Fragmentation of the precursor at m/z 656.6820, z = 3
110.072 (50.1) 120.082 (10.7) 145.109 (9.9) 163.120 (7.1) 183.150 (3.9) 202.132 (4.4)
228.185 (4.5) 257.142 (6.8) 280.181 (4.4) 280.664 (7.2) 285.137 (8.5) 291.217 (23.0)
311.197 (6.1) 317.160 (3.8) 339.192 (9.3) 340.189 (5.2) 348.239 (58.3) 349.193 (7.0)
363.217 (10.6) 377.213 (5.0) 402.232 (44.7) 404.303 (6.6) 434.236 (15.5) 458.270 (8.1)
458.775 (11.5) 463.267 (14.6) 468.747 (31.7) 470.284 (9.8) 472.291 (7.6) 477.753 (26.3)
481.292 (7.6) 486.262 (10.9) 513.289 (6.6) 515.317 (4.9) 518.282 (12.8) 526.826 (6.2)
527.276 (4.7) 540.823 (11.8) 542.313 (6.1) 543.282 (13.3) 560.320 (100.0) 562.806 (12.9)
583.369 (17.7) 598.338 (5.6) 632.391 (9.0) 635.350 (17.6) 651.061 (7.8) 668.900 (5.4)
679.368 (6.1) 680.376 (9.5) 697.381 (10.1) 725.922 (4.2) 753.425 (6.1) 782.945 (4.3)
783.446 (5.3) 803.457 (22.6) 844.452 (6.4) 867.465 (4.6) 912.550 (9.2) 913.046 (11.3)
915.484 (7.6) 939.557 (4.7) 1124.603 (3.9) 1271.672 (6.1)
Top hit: [iTRAQ4plex]-GHFGPINSVAFHPDGK[iTRAQ4plex] (very strong)
Mods: an iTRAQ 4-plex tag on the N-terminus and an iTRAQ 4-plex tag on K16
Elemental formula: C85[13C]6H134N24[15N]2O23
Mass error: -0.8 ppm
Bonds covered: 14 of 15
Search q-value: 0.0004
Source protein: Eukaryotic translation initiation factor 3 subunit I (EIF3I, Q13347)
Residues: 283-298
Neutral mass: 1967.024 Da
Residues the ladder does not order: P5-I6
Annotated peaks:
110.072 (50.1) [immonium H] 120.082 (10.7) [immonium F] 145.109 (9.9) [tag ion] 163.120 (7.1) [unknown] 183.150 (3.9) [unknown] 202.132 (4.4) [b1]
228.185 (4.5) [unknown] 257.142 (6.8) [internal-HF-28] 280.181 (4.4) [unknown] 280.664 (7.2) [y4(2+)] 285.137 (8.5) [internal-HF] 291.217 (23.0) [y1]
311.197 (6.1) [a2] 317.160 (3.8) [unknown] 339.192 (9.3) [b2] 340.189 (5.2) [y5-18(2+)] 348.239 (58.3) [y2] 349.193 (7.0) [y5(2+)]
363.217 (10.6) [unknown] 377.213 (5.0) [b6(2+)] 402.232 (44.7) [unknown] 404.303 (6.6) [unknown] 434.236 (15.5) [b7(2+)] 458.270 (8.1) [a3]
458.775 (11.5) [unknown] 463.267 (14.6) [y3] 468.747 (31.7) [b8-18(2+)] 470.284 (9.8) [unknown] 472.291 (7.6) [unknown] 477.753 (26.3) [b8(2+)]
481.292 (7.6) [unknown] 486.262 (10.9) [b3] 513.289 (6.6) [unknown] 515.317 (4.9) [unknown] 518.282 (12.8) [b9-18(2+)] 526.826 (6.2) [unknown]
527.276 (4.7) [unknown] 540.823 (11.8) [unknown] 542.313 (6.1) [y4-18] 543.282 (13.3) [b4] 560.320 (100.0) [y4] 562.806 (12.9) [b10(2+)]
583.369 (17.7) [unknown] 598.338 (5.6) [unknown] 632.391 (9.0) [unknown] 635.350 (17.6) [unknown] 651.061 (7.8) [unknown] 668.900 (5.4) [unknown]
679.368 (6.1) [y5-18] 680.376 (9.5) [unknown] 697.381 (10.1) [y5] 725.922 (4.2) [unknown] 753.425 (6.1) [b6] 782.945 (4.3) [unknown]
783.446 (5.3) [unknown] 803.457 (22.6) [unknown] 844.452 (6.4) [y6] 867.465 (4.6) [b7] 912.550 (9.2) [unknown] 913.046 (11.3) [unknown]
915.484 (7.6) [y7] 939.557 (4.7) [unknown] 1124.603 (3.9) [b10] 1271.672 (6.1) [b11]

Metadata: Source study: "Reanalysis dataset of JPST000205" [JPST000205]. organism=Homo sapiens. The sample: strain: HCT116; material: cells; health: colorectal cancer; itraq mix: metastatic clone (116, 117) vs non-metastatic parent clone (114, 115). Proteins were subjected to digestion with trypsin. Instrument | LTQ Orbitrap Velos.